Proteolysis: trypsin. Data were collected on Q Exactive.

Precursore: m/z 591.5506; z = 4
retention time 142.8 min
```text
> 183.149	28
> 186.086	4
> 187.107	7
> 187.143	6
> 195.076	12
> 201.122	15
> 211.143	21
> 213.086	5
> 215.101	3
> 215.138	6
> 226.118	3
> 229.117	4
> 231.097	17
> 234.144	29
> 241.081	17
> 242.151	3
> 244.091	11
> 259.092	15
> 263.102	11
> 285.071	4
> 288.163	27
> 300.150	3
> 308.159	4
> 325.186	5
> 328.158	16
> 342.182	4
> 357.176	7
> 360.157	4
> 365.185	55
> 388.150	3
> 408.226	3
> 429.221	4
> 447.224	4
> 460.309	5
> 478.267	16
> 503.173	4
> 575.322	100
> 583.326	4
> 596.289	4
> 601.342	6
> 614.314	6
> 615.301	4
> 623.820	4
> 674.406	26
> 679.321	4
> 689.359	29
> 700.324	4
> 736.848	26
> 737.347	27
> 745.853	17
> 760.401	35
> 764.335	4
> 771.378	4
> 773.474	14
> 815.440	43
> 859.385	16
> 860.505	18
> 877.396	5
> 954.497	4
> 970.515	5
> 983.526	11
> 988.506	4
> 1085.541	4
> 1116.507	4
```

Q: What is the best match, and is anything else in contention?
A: EEFDDKLKELQDIANPIMSK
Estimated confidence: 0.99

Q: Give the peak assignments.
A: 183.149 [int. PI-CO], 186.086 [int. AN], 201.122 [int. DI-CO], 211.143 [int. PI], 229.117 [int. DI], 231.097 [a2], 234.144 [y2], 241.081 [b2-H2O], 242.151 [int. LQ], 244.091 [int. QD], 259.092 [b2], 263.102 [int. FD], 288.163 [y5++], 325.186 [int. NPI], 342.182 [int. PIM], 357.176 [int. LQD], 365.185 [y3], 388.150 [b3-H2O], 478.267 [y4], 503.173 [b4-H2O], 575.322 [y5], 615.301 [b10-H2O++], 689.359 [y6], 736.848 [b12-H2O++], 737.347 [b12-NH3++], 745.853 [b12++], 760.401 [y7], 859.385 [b7-H2O], 877.396 [b7], 988.506 [y9], 1116.507 [b9-H2O]

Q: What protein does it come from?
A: Heat shock protein SSA1 (SSA1, P10591), residues 585 to 604.